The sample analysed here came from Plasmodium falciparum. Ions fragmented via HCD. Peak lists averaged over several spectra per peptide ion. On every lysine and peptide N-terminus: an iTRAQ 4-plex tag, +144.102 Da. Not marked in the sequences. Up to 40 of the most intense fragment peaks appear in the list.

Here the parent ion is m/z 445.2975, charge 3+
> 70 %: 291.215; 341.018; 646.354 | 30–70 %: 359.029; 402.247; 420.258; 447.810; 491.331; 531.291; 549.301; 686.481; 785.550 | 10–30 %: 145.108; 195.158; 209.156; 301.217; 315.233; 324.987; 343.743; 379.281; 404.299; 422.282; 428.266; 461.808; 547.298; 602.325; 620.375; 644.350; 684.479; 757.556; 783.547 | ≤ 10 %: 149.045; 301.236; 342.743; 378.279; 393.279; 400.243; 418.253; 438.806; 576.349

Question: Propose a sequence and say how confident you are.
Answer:
1) KIALESIK, probability 0.99

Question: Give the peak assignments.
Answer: 145.11 [tag ion]; 209.16 [b1++]; 291.22 [y1]; 301.22 [b3++]; 404.30 [y2]; 422.28 [b5++]; 491.33 [y3]; 620.38 [y4]

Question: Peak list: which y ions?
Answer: y1, y2, y3 and y4.

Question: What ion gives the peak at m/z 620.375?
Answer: The m/z 620.375 peak is y4, meaning the last 4 residues (ESIK), charge 1+.